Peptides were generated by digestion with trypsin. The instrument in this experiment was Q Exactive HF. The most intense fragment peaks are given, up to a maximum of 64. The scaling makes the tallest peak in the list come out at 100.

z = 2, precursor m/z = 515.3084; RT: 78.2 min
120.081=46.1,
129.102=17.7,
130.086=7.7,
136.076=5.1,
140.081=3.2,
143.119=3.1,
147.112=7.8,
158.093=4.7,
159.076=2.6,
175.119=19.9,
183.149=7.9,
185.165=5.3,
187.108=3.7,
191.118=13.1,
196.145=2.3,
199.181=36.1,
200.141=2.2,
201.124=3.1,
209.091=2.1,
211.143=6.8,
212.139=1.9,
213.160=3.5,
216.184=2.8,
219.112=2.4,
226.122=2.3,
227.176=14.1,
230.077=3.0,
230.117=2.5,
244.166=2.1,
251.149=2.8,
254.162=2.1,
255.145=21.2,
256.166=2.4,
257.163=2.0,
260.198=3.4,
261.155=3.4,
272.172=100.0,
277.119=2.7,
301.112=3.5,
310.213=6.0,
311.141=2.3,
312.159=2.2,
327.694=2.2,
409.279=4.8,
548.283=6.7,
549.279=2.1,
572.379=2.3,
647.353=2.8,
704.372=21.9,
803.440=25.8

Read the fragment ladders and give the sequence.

At charge 2+, a precursor m/z of 515.3084 gives a neutral mass of 1028.602 Da.

The y series is read from the C-terminus and starts from water plus a proton (19.018):
y1 175.119: +156.101 = R
y2 272.172: +97.053 = P
y4 548.283: +276.111 = maybe E + F; order not shown
y5 647.353: +99.070 = V
y6 704.372: +57.019 = G
y7 803.440: +99.068 = V
Gap from the last y ion to MH+: 226.17 = tentatively L/I + L/I

So far the sequence reads <226.17>VGV<276.111>PR, with masses in place of the unread parts.

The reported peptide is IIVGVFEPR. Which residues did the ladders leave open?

II accounts for the 226.17 gap (calc. 226.168).
FE accounts for the 276.111 gap (calc. 276.111).
Its calculated mass is 1028.602 Da, and the precursor gives 1028.602.

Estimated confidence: confident, 99%
Fragment ions:
Imm-F	120.081
y1-NH3+	158.093
y1+	175.119
int IV-CO	185.165
a2+	199.181
int IV	213.160
b2+	227.176
y2-H2O+	254.162
y2-NH3+	255.145
int VGV	256.166
y2+	272.172
int FE	277.119
y4+	548.283
y5+	647.353
y6+	704.372
y7+	803.440